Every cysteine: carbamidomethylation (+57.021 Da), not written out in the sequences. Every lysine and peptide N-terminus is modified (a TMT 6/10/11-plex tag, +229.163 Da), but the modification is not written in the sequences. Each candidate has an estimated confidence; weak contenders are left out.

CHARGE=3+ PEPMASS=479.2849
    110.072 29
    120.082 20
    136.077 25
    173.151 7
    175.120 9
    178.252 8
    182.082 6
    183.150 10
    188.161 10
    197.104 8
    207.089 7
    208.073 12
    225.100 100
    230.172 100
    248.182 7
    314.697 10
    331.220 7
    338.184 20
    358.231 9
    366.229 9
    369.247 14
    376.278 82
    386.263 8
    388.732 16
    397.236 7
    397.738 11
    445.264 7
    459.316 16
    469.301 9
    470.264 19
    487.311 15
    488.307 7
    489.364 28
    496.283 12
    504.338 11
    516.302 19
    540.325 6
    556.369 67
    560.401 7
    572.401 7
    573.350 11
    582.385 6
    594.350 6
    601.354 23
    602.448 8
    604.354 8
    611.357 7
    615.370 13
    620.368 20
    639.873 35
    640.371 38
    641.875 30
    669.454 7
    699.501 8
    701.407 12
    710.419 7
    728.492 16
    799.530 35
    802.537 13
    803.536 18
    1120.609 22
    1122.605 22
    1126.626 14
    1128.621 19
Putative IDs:
* GASAVYGPQK 99%
Mods: only the fixed ones; Formula: C59[13C]8H108N14[15N]2O18; Error: +6.4 ppm; Share of listed intensity explained: 24%; Bonds covered: 6 of 9; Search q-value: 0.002; Source protein: Glycerate kinase (Dhaf_3291, B8G2F9); Organism: Desulfitobacterium hafniense
Explained peaks:
    110.072 29 <?>
    120.082 20 <?>
    136.077 25 <immonium Y>
    173.151 7 <?>
    175.120 9 <?>
    178.252 8 <?>
    182.082 6 <?>
    183.150 10 <?>
    188.161 10 <?>
    197.104 8 <?>
    207.089 7 <?>
    208.073 12 <?>
    225.100 100 <?>
    230.172 100 <tag ion>
    248.182 7 <?>
    314.697 10 <?>
    331.220 7 <?>
    338.184 20 <?>
    358.231 9 <b2>
    366.229 9 <?>
    369.247 14 <?>
    376.278 82 <y1>
    386.263 8 <?>
    388.732 16 <?>
    397.236 7 <?>
    397.738 11 <?>
    445.264 7 <b3>
    459.316 16 <?>
    469.301 9 <?>
    470.264 19 <?>
    487.311 15 <y2-NH3>
    488.307 7 <a4>
    489.364 28 <?>
    496.283 12 <?>
    504.338 11 <y2>
    516.302 19 <b4>
    540.325 6 <?>
    556.369 67 <?>
    560.401 7 <?>
    572.401 7 <?>
    573.350 11 <?>
    582.385 6 <?>
    594.350 6 <?>
    601.354 23 <?>
    602.448 8 <?>
    604.354 8 <?>
    611.357 7 <?>
    615.370 13 <b5>
    620.368 20 <?>
    639.873 35 <?>
    640.371 38 <?>
    641.875 30 <?>
    669.454 7 <?>
    699.501 8 <?>
    701.407 12 <?>
    710.419 7 <?>
    728.492 16 <?>
    799.530 35 <?>
    802.537 13 <?>
    803.536 18 <?>
    1120.609 22 <?>
    1122.605 22 <?>
    1126.626 14 <?>
    1128.621 19 <?>

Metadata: Taxonomy: Desulfitobacterium hafniense DCB-2. Recorded for this sample: strain: DCB-2; material: cells; extract: OFF-Gel peptide fraction; fraction: 12. The protease here was trypsin. Note that the data were acquired on Orbitrap Fusion Lumos with HCD fragmentation.